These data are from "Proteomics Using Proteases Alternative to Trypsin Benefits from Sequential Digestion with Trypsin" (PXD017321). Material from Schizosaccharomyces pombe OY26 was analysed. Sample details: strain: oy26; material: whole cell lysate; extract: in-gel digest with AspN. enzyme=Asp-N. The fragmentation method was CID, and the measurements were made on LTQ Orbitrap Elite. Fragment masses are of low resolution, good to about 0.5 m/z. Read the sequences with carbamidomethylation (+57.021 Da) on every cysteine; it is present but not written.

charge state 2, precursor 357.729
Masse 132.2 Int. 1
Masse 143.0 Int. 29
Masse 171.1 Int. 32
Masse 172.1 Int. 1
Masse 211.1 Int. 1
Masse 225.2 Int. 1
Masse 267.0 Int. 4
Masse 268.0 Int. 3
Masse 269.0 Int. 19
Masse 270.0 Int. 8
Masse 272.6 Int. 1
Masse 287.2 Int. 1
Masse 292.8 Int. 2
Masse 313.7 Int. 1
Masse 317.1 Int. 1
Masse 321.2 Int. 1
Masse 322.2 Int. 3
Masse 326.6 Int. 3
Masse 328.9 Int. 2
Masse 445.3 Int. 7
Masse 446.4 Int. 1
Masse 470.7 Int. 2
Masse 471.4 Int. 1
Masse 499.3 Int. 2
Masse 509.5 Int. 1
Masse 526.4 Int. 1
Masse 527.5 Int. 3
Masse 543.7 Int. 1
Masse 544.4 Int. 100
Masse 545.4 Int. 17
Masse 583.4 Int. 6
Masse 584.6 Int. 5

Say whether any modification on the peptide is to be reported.
None to report.

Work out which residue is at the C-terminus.
Leucine or isoleucine (L/I).

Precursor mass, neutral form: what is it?
A neutral mass of 713.443 Da follows from (m/z − 1.00728) × 2.

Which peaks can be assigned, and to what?
143.0 a2, 171.1 b2, 322.2 y6^2, 445.3 y4, 446.4 y4 13C, 544.4 y5, 545.4 y5 13C, 583.4 b6

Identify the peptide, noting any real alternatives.
AVVKANL
Estimated confidence: 98%
Competing matches: n/a

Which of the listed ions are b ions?
b2 and b6.

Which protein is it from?
Enolase 1-1 (eno101, P40370), residues 76 to 82.

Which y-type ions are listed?
y4, y5 and y6.

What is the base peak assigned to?
You are looking at y5 at m/z 544.4, which corresponds to the last 5 residues (VKANL), charge 1+.